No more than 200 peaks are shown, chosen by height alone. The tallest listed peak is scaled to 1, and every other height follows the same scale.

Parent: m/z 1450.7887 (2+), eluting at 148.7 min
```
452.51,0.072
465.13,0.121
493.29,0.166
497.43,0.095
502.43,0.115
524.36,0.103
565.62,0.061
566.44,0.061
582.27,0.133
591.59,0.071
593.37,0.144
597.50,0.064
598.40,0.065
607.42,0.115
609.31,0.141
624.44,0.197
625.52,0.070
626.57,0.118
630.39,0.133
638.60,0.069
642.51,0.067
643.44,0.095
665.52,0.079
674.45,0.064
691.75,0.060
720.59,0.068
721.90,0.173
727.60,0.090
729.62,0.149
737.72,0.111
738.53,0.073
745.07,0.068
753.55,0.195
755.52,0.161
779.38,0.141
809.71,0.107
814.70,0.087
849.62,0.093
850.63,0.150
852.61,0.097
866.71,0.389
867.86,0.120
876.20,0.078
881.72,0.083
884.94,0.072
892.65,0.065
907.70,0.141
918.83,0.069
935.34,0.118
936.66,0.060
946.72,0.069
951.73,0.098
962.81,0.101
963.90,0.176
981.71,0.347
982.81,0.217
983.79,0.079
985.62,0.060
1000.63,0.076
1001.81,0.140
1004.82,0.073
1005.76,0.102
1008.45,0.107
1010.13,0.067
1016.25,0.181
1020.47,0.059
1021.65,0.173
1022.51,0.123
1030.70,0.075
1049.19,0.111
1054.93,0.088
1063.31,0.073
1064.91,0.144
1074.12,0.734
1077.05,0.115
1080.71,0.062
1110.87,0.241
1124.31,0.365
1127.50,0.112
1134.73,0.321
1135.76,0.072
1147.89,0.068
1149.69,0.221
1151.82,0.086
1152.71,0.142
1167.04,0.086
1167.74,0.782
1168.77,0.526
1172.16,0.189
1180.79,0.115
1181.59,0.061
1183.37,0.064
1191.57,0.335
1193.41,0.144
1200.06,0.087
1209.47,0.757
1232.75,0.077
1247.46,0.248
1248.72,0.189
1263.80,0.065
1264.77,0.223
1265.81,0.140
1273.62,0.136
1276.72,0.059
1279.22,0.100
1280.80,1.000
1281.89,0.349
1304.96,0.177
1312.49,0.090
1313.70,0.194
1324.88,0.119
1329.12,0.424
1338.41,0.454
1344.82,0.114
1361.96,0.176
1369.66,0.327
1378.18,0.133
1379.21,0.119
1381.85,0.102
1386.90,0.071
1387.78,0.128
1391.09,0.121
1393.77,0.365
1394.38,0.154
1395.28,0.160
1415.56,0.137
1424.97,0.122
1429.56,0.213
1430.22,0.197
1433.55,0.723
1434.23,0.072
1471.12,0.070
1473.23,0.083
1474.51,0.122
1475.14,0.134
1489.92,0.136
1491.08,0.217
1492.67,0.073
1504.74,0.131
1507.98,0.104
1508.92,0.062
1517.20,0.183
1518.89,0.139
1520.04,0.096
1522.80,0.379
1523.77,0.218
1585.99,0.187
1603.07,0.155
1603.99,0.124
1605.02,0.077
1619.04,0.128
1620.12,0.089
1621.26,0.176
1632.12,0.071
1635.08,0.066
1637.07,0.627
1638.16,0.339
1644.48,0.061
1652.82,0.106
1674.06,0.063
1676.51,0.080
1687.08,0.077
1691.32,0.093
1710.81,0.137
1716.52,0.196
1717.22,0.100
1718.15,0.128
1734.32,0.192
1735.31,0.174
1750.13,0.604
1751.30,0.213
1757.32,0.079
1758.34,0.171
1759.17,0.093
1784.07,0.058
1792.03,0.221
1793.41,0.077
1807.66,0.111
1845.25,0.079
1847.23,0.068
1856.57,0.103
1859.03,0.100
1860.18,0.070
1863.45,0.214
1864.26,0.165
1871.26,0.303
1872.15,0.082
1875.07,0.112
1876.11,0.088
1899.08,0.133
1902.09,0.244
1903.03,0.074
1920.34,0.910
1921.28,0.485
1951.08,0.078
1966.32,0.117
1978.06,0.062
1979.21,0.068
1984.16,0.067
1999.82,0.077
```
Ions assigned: 502.43 y_4, 630.39 y_5, 729.62 y_6, 866.71 y_7, 1110.87 y_9, 1167.74 y_10, 1280.80 y_11, 1393.77 y_12, 1522.80 y_13, 1637.07 y_14, 1750.13 y_15, 1920.34 y_17, 1124.31 y_20(2+), 1209.47 y_22(2+), 755.52 b_7, 852.61 b_8, 1151.82 b_11, 1264.77 b_12, 1507.98 b_14, 1734.32 b_16, 849.62 y_7-NH3, 1263.80 y_11-NH3, 1845.25 y_16-H2O, 524.36 b_5-NH3, 737.72 b_7-H2O, 1021.65 b_10-NH3, 1134.73 b_11-NH3, 1361.96 b_13-NH3, 1489.92 b_14-H2O, 1603.07 b_15-H2O, 626.57 a_6, 727.60 a_7, 981.71 y_8 or b_9, 1902.09 b_18-H2O or y_17-H2O, 867.86 y_7 iso1, 1022.51 b_10-NH3 iso1, 1135.76 b_11-NH3 iso1, 1168.77 y_10 iso1, 1265.81 b_12 iso1, 1281.89 y_11 iso1, 1508.92 b_14 iso1, 1523.77 y_13 iso1, 1638.16 y_14 iso1, 1735.31 b_16 iso1, 1751.30 y_15 iso1, 1921.28 y_17 iso1
Call: LIEQGLTPEGLLNEILGEDHVQILEK (0.99)
Mods: none
Theoretical neutral mass: 2899.5543 Da
Precursor mass error: +3.0 ppm
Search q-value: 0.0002
Protein: 33 kDa chaperonin (hslO, A6QEG4)
Protein's organism: Staphylococcus aureus
Order not fixed by the main ion series: L1-Q4, G5-L6, G10-L11, E18-D19, I23-K26

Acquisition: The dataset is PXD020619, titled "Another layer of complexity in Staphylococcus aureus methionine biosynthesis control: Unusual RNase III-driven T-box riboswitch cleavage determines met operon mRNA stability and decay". This sample is of Staphylococcus aureus subsp. aureus str. Newman origin. The sample: strain: Newman; material: cells; medium: chemically defined medium without methionine; treatment: methionine addition after methionine deprivation; dose: 10 mM methionine; time: 60 min after methionine addition; method: Orbitrap Elite, label-free. Digestion of the proteins employed trypsin. The data were collected using CID fragmentation. Fragment masses are of low resolution, good to about 0.5 m/z.